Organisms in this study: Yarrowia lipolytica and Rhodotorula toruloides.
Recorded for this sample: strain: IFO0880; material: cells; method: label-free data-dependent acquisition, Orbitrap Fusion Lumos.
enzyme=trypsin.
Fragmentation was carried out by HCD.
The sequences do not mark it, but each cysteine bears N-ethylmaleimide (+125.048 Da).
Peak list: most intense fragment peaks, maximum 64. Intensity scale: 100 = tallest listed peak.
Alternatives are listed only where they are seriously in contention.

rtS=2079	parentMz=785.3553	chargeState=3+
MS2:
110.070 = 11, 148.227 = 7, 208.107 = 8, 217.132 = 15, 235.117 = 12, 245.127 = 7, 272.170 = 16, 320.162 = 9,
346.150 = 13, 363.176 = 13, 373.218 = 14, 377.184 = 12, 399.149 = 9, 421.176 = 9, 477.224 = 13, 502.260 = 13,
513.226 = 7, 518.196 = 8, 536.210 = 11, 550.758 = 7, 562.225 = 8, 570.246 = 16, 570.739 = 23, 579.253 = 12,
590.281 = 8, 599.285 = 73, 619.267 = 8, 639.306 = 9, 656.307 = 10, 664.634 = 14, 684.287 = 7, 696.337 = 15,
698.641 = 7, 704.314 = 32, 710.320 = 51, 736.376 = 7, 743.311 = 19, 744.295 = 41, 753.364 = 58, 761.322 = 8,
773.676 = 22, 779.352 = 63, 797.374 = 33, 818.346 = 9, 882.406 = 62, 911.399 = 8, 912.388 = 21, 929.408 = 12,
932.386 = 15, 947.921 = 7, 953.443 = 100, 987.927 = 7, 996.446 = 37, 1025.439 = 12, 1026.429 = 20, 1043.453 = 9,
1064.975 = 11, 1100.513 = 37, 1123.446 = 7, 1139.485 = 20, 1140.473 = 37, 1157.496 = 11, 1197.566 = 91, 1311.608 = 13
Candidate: QPHPADDPANNPFAEGGHETPR (99%)
Chemical formula: C100H144N32O35; Theoretical neutral mass: 2353.0472 Da; Backbone bonds with an ion: 16 of 21; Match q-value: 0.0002; From protein: BY PROTMAP: gi|472582612|gb|EMS20290.1| E3 ubiquitin-protein ligase RNF115/126 [Rhodosporidium toruloides NP11] (FGENESH: predicted gene_5.346, A0A0K3CEG4); Position in protein: 180-201; Species: Rhodotorula toruloides; Precursor neutral mass: 2353.044 Da; Residues whose order the peaks leave open: Q1-P2, A5-D7, P8-A9, P21-R22
Identified fragments: y2 272.17, y3 373.22, y4 502.26, y5^2 320.16, y6 696.34, y7 753.36, y7^2 377.18, y8 882.41, y9 953.44, y9^2 477.22, y10 1100.51, y10^2 550.76, y11 1197.57, y11^2 599.29, y12 1311.61, y12^2 656.31, y15^2 797.37, y18^2 947.92, y19^2 996.45, y19^3 664.63, y20^2 1064.98, y20^3 710.32, b3 363.18, b7 761.32, b9 929.41, b10 1043.45, b11 1157.50, b11^2 579.25, y11-18^2 590.28, y19-17^2 987.93, b2-18 208.11, b3-17 346.15, b7-18 743.31, b7-17 744.30, b8-17^2 421.18, b9-18 911.40, b10-18 1025.44, b10-17 1026.43, b10-18^2 513.23, b11-18 1139.49, b11-17 1140.47, b11-18^2 570.25, b11-17^2 570.74, b12-17^2 619.27, precursor-18^3 779.35, int PF-28 217.13, int PH 235.12, int PF 245.13, int PADD 399.15, H immonium 110.07